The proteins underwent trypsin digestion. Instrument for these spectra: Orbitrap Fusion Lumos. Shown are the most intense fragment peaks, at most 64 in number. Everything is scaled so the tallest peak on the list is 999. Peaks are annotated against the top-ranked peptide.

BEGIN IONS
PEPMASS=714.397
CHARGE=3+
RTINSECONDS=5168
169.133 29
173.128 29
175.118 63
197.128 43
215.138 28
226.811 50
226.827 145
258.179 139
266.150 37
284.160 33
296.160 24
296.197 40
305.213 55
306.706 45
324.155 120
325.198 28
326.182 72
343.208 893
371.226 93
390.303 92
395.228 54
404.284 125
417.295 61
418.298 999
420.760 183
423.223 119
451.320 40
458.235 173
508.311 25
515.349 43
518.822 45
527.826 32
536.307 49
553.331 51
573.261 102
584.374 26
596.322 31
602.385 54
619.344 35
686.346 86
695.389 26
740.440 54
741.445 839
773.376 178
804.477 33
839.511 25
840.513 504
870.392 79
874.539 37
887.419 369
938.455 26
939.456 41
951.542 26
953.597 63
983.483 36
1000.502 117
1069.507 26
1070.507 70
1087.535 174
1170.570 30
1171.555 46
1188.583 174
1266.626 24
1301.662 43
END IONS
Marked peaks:
y1 175.118
y3 343.208
y4 458.235
y5 573.261
y6 686.346
y7 773.376
y8 887.419
y9 1000.502
y10 1087.535
y11 1188.583
y12 1301.662
b1 418.298
b2 515.349
b4 741.445
b5 840.513
b6 953.597
y3-H2O 325.198
y3-NH3 326.182
y8-NH3 870.392
y9-NH3 983.483
y10-NH3 1070.507
y11-H2O 1170.570
y11-NH3 1171.555
a1 390.303
internal-LT-H2O 197.128
internal-LT 215.138
internal-PPE 324.155
internal-PPEV 423.223
internal-PPEVL 536.307
tag ion 305.213
Rank 1: (tmtpro)-IPPEVLTSLNSIDDPAR (0.99)
Modified residues: a TMTpro tag on the N-terminus
Formula: C88[13C]7H158N22[15N]2O31
Cleavages seen: 14 of 16
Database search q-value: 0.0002
Order not fixed by the main ion series: P3-E4, P15-A16